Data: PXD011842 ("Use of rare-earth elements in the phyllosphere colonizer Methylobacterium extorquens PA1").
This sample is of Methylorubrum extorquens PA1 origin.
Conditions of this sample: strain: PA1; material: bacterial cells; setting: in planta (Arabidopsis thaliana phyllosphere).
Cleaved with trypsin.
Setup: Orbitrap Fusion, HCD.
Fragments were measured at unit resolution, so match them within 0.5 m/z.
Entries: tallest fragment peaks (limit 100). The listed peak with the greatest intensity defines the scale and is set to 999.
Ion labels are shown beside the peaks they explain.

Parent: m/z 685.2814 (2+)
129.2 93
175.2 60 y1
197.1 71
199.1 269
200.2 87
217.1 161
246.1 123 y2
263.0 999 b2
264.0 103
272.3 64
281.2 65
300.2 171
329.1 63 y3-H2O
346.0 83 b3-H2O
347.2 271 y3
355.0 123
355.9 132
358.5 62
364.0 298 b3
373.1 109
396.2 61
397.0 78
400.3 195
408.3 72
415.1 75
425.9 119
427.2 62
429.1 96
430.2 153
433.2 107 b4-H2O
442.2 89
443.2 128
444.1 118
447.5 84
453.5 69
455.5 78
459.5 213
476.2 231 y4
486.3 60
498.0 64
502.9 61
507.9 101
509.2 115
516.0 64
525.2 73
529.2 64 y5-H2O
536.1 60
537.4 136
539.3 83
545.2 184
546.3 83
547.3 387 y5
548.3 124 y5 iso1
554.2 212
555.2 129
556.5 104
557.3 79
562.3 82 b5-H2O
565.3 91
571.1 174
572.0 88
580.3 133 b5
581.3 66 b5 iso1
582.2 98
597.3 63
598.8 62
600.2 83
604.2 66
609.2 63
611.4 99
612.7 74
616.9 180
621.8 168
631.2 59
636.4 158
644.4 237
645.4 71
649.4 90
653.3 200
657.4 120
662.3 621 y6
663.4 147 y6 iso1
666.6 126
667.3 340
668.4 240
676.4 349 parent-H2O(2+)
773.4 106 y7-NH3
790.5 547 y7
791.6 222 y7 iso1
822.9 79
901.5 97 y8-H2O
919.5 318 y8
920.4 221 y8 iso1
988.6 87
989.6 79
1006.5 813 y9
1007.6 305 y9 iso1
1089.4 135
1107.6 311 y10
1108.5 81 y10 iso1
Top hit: M[Oxidation]DTSEQDAETAR - confident, 99%
Molecular formula: C51H84N16O26S | Share of listed intensity explained: 47% | Bond coverage: 10 of 11 | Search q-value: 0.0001 | Stretches of unproven order: M1-D2